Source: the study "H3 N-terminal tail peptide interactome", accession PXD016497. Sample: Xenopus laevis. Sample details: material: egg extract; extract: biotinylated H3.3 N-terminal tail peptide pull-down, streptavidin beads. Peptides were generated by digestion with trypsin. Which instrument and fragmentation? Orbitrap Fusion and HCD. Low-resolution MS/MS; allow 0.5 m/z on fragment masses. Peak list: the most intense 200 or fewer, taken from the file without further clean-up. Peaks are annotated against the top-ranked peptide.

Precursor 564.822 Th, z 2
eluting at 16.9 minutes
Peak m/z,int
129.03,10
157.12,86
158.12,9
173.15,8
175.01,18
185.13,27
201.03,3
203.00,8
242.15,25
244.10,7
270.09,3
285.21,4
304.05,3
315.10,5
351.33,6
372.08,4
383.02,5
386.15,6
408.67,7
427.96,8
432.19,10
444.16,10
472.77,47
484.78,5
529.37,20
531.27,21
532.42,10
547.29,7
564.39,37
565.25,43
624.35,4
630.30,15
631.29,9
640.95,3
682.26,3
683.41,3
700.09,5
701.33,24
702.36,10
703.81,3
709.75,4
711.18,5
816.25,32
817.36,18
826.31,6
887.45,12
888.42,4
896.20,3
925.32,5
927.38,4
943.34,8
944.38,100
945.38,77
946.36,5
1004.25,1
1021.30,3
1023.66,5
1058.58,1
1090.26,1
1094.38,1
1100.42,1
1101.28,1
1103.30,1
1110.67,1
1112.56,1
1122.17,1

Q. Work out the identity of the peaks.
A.
157.12: a2
175.01: y1
185.13: b2
242.15: b3
285.21: a4
304.05: y2
351.33: y6++
408.67: y7++
432.19: y3
444.16: y8++
472.77: y9++
529.37: y10++
531.27: y4
630.30: y5
683.41: y6-H2O
701.33: y6
702.36: y6 isotope
816.25: y7
817.36: y7 isotope
887.45: y8
888.42: y8 isotope
927.38: y9-NH3
944.38: y9
945.38: y9 isotope

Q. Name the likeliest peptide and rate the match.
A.
* AIGADAVVKER (prob. 0.99)

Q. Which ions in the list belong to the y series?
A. y1, y2, y3, y4, y5, y6, y7, y8, y9 and y10.

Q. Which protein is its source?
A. Programmed cell death 6-interacting protein (pdcd6ip, Q9W6C5), residues 501 to 511; number of other genes with the same peptide: 1.

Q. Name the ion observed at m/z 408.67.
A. The ion y7++ accounts for m/z 408.67: the last 7 residues (DAVVKER), charge 2+.